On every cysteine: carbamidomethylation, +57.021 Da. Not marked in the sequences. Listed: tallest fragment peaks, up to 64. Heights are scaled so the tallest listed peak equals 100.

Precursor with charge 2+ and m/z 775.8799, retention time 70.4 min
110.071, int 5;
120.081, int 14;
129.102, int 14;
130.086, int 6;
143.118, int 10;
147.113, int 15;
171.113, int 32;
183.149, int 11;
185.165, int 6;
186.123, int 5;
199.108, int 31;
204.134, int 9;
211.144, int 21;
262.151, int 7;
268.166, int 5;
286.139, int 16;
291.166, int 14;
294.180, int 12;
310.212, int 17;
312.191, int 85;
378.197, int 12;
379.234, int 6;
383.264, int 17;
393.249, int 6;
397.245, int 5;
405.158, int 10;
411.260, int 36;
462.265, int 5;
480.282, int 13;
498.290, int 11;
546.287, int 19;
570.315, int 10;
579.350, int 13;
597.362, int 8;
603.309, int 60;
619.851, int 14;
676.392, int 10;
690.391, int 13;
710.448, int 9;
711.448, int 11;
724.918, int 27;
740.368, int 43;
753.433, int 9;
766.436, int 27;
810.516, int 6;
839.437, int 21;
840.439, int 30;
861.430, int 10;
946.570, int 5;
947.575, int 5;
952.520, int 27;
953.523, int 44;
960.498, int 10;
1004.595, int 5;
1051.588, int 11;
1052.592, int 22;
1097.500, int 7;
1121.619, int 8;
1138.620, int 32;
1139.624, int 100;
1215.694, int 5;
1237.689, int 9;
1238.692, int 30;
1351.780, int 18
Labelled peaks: 120.08: immonium F | 129.10: y_1-18 | 130.09: y_1-17 | 147.11: y_1 | 405.16: b_3 | 861.43: y_8 | 960.50: y_9
Candidates:
1. CPFSVVGVATEEQK: 90%
Mods: only the fixed ones
Formula: C67H107N17O23S
Calculated mass: 1549.7446 Da
Mass error: +0.4 ppm
Share of listed intensity explained: 7%
Cleavages seen: 4 of 13
Neutral mass: 1549.745 Da
Stretches of unproven order: C1-F3, S4-V5, G7-Q13
Likely also present: TPLVSVLVHGPASSGK, charge 2, m/z 774.94; its peaks: 199.11: b_2 | 204.13: y_2 | 291.17: y_3 | 312.19: b_3 | 378.20: y_4 | 411.26: b_4 | 498.29: b_5 | 546.29: y_6 | 597.36: b_6 | 603.31: y_7 | 710.45: b_7 | 740.37: y_8 | 839.44: y_9 | 946.57: b_9 | 952.52: y_10 | 1051.59: y_11 | 1138.62: y_12 | 1237.69: y_13

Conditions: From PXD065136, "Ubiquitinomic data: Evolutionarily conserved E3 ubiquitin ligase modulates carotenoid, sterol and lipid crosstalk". Species: Phaffia rhodozyma. Conditions of this sample: strain: CBS 6938; material: cells; time: 12 h culture; extract: K-ε-GG ubiquitin remnant peptide enrichment. Protease used: trypsin. How were the spectra acquired? On Q Exactive HF-X, using HCD.